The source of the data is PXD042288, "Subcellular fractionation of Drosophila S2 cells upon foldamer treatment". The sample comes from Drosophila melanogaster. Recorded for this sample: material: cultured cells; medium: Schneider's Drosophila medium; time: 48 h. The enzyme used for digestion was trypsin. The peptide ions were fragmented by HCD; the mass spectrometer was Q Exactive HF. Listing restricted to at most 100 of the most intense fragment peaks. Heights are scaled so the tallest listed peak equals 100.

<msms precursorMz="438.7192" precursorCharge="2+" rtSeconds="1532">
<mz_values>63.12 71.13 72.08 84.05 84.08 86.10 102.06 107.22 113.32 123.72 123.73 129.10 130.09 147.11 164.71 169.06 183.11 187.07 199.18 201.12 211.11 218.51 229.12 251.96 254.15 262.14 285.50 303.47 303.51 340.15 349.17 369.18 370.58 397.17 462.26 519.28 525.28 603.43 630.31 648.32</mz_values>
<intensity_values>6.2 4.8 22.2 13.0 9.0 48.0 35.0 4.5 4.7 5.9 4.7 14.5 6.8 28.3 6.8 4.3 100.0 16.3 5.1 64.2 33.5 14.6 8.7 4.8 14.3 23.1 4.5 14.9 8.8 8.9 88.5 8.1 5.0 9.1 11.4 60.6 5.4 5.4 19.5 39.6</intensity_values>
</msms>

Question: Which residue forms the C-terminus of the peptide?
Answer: Lysine, i.e. K.

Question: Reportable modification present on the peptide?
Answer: No, there is none to report.

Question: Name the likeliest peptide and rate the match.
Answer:
  EVEGISDK, 0.99

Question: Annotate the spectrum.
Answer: imm V (72.08); imm E-H2O (84.05); imm K-NH3 (84.08); imm L/I (86.10); a1+ (102.06); y1-H2O+ (129.10); y1-NH3+ (130.09); y1+ (147.11); internal-EG-H2O (169.06); internal-EG (187.07); a2+ (201.12); b2-H2O+ (211.11); b2+ (229.12); y2+ (262.14); b3-H2O+ (340.15); y3+ (349.17); b4-H2O+ (397.17); y4+ (462.26); y5+ (519.28); y6-H2O+ (630.31); y6+ (648.32)

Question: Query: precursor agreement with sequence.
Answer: Referenced to the computed m/z of 438.7191, the error is +0.3 ppm.

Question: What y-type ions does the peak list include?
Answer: y1, y2, y3, y4, y5 and y6.

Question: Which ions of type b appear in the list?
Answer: b2.